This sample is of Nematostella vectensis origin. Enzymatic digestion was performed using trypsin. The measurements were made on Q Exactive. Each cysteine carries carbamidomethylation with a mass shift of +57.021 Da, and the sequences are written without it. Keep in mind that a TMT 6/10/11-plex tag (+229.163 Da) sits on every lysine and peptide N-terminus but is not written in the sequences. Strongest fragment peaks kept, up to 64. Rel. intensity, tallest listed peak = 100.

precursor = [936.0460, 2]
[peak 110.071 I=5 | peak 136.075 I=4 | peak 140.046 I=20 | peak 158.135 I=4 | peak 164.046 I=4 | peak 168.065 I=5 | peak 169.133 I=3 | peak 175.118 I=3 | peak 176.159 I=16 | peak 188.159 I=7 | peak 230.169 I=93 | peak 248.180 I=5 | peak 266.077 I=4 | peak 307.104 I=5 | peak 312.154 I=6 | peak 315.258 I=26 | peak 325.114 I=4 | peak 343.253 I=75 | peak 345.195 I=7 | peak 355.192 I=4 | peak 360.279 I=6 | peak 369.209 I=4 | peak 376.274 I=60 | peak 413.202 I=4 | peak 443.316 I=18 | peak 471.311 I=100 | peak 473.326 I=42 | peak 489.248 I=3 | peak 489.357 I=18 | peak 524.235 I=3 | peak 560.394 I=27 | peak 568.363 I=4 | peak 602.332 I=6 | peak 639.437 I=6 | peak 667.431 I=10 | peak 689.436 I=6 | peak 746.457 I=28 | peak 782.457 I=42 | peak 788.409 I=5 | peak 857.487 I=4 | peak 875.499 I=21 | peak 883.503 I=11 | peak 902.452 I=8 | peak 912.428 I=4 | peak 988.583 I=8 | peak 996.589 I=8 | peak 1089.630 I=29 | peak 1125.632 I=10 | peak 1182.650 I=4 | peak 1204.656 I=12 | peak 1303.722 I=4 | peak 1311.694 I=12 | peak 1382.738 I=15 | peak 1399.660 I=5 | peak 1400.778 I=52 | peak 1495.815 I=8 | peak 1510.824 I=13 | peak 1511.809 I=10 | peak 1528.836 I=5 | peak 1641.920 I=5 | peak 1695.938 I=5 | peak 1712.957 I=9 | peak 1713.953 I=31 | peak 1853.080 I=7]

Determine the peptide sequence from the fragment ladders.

The precursor appears at m/z 936.0460 with charge 2+; its neutral mass is 1870.077 Da.

In the y series, reading runs from the C-terminus and begins at water plus a proton (19.018):
y1 376.274: +357.256 = K(+229.16)
y2 489.357: +113.083 = L/I
y3 560.394: +71.037 = A
y4 689.436: +129.042 = E
y5 746.457: +57.021 = G
y6 875.499: +129.042 = E
y7 988.583: +113.084 = L/I
y8 1089.630: +101.047 = T
y9 1204.656: +115.026 = D
y10 1303.722: +99.066 = V
y11 1400.778: +97.056 = P
y12 1528.836: +128.058 = Q
From the end of the y ladder to the whole peptide (MH+): 342.25 = L/I with the terminal +229.16

b ladder as read from the N-terminus, with a proton (1.007) as the base:
b1 343.253: +342.246 = L/I with the terminal +229.16
b2 471.311: +128.058 = Q
b3 568.363: +97.052 = P
b4 667.431: +99.068 = V
b5 782.457: +115.026 = D
b6 883.503: +101.046 = T
b7 996.589: +113.086 = L/I
b8 1125.632: +129.043 = E
b9 1182.650: +57.018 = G
b10 1311.694: +129.044 = E
b11 1382.738: +71.044 = A
b12 1495.815: +113.077 = L/I
Interval from the last b ion to the full peptide (MH+ less H2O): 357.26 = K(+229.16)

The match is LQPVDTIEGEAIK (calculated mass 1870.082 Da). Note that the steps do not separate L from I.

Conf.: 99%
Explained peaks:
- whole tag, 230.169
- int. PVD, 312.154
- a1, 315.258
- b1, 343.253
- y1, 376.274
- int. PVDT, 413.202
- a2, 443.316
- b2, 471.311
- y2, 489.357
- y3, 560.394
- b3, 568.363
- a4, 639.437
- b4, 667.431
- y4, 689.436
- y5, 746.457
- b5, 782.457
- y6-H2O, 857.487
- y6, 875.499
- b6, 883.503
- y7, 988.583
- b7, 996.589
- y8, 1089.630
- b8, 1125.632
- b9, 1182.650
- y9, 1204.656
- y10, 1303.722
- b10, 1311.694
- b11, 1382.738
- y11, 1400.778
- b12, 1495.815
- y12-H2O, 1510.824
- y12-NH3, 1511.809
- y12, 1528.836